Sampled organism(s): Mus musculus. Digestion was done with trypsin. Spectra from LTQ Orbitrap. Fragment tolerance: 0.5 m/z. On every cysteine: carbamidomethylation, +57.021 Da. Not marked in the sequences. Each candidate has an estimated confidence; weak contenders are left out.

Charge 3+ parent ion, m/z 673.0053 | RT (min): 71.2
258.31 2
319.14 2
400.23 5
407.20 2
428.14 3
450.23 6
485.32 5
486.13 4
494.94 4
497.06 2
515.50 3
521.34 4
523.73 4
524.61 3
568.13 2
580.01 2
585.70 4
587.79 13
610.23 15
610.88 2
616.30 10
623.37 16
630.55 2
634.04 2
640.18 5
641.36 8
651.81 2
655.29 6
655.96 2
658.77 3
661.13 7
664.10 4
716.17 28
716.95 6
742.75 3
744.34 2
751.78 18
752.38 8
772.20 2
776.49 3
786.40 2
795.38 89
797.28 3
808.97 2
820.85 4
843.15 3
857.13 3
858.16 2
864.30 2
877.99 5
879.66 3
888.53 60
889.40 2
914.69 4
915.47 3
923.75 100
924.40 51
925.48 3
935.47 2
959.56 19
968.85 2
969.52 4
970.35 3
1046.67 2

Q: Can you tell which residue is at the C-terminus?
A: Arginine, symbol R.

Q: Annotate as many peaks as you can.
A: 428.14 b4, 587.79 y10(2+), 616.30 y16(3+), 623.37 y11(2+), 716.17 y12(2+), 751.78 y13(2+), 795.38 y14(2+), 888.53 y15(2+), 923.75 y16(2+), 959.56 y17(2+)

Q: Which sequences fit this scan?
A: VAAWSAWAADQGDFEK[+6.0201]PR[+6.0201]
Posterior probability: 99%
Could also be: -

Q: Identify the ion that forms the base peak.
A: Identity of m/z 923.75: y16(2+) - the last 16 residues (AWSAWAADQGDFEKPR), charge 2+.